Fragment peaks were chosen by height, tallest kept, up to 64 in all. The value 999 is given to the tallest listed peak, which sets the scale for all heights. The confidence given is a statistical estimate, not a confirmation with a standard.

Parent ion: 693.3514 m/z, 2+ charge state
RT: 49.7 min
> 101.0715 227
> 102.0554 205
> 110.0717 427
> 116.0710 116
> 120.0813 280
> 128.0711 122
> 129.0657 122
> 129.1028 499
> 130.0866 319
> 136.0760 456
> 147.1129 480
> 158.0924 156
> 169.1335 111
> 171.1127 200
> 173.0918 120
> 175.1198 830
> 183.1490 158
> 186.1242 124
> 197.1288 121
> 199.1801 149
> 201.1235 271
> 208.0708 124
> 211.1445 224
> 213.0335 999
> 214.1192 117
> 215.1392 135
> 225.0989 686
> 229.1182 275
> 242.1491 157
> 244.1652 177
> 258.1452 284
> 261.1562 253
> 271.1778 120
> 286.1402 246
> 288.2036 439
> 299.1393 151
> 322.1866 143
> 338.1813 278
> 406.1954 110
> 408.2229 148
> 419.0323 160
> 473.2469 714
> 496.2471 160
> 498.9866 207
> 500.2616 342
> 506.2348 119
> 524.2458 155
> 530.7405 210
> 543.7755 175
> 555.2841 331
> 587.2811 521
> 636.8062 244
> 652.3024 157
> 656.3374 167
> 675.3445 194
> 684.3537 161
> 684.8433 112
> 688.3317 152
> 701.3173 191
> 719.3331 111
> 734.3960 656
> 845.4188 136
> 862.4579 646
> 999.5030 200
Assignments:
- 175.1198: y_1 +R
- 322.1866: y_2 +F
- 734.3960: y_6
- 862.4579: y_7 +Q
- 999.5030: y_8 +H
- 500.2616: y_8^2+
- 543.7755: y_9^2+ +S
- 636.8062: y_11^2+ +GE
- 171.1127: b_2 +LG
- 524.2458: b_5 +ESH
- 652.3024: b_6 +Q
- 158.0924: y_1-NH3
- 845.4188: y_7-NH3
- 506.2348: b_5-H2O
- 684.3537: precursor-H2O^2+
- 684.8433: precursor-NH3^2+
- 101.0715: immonium Q
- 102.0554: immonium E
- 110.0717: immonium H
- 120.0813: immonium F
Proposed peptide: LGESHQGNQLFR
Assignment confidence: 0.99
Elemental formula: C59H92N20O19; Monoisotopic mass: 1384.6848 Da; Matched intensity: 33%; Cleavages seen: 8 of 11; Source protein: Spectrin alpha chain (spc-1, Q21408); Residues: 797-808; Species: Caenorhabditis elegans

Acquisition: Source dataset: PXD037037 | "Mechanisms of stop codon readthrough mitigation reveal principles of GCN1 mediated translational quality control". The study's record names Caenorhabditis elegans and Homo sapiens. The digestion used trypsin. Measured on Q Exactive HF (HCD).